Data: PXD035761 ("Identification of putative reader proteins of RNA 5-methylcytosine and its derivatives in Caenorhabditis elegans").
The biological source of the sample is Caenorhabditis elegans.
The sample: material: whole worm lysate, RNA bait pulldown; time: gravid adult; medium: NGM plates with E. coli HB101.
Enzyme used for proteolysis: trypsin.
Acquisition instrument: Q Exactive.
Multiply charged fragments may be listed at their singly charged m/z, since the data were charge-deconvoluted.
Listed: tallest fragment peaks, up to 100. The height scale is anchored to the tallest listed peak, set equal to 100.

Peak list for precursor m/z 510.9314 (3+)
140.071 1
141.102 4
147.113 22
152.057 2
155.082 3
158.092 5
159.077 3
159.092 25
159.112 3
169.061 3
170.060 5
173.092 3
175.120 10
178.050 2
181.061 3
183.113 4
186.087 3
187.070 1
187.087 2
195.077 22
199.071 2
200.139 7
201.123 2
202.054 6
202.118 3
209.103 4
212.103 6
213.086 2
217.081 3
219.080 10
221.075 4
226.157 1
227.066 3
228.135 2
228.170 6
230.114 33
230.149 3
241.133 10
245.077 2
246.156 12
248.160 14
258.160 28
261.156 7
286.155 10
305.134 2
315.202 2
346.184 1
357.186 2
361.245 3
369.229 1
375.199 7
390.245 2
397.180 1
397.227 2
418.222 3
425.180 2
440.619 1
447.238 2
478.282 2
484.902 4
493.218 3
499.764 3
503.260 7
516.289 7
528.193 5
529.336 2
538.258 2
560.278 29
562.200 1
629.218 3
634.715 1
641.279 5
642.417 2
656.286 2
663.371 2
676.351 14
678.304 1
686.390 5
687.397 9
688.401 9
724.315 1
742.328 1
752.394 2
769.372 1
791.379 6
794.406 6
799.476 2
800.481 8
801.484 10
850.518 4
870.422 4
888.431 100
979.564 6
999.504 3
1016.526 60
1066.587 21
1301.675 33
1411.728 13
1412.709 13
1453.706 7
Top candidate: TQWVKPDGEEITK
Conf.: firm
Lower-ranked matches: none
Formula: C68H107N17O23
Calculated monoisotopic mass: 1529.7726 Da
Precursor mass error: -0.1 ppm
Intensity explained: 56%
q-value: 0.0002
Species: Caenorhabditis elegans
Observed mass: 1529.772 Da
Identified fragments: [(147.113, "y1"), (159.077, "GE-CO internal"), (159.092, "W immonium"), (169.061, "GE-H2O internal"), (187.070, "GE internal"), (202.118, "a2"), (212.103, "b2-H2O"), (213.086, "b2-NH3"), (226.157, "KP internal"), (228.170, "VK internal"), (230.114, "b2"), (230.149, "y2-H2O"), (248.160, "y2"), (258.160, "WV-CO internal"), (286.155, "WV internal"), (361.245, "y3"), (499.764, "y9-H2O^2"), (528.193, "PDGEE internal"), (641.279, "PDGEEI internal"), (676.351, "y6"), (791.379, "y7"), (870.422, "y8-H2O"), (888.431, "y8"), (999.504, "y9-NH3"), (1016.526, "y9"), (1301.675, "y11"), (1411.728, "y12-H2O"), (1412.709, "y12-NH3")]